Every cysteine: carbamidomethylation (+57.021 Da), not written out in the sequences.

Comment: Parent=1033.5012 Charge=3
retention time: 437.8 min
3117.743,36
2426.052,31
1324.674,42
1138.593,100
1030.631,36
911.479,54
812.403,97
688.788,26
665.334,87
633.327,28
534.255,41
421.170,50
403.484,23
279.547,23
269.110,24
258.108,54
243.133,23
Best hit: DAAYLVNMDDPEVLEVWNLVFTQFNR
Match probability: 90%
Precursor mass error: -1.2 ppm
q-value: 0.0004
Observed mass: 3097.482 Da
Matched peaks: 665.334 y5 | 812.403 y6 | 911.479 y7 | 1138.593 y9 | 1324.674 y10 | 258.108 b3 | 421.170 b4 | 534.255 b5 | 633.327 b6 | 243.133 int. LE

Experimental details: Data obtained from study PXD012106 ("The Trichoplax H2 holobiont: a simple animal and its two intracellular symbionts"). Organism: Trichoplax sp. H2. Conditions of this sample: material: whole animals. Proteolysis was carried out with trypsin. Instrument = Q Exactive; fragmentation = HCD.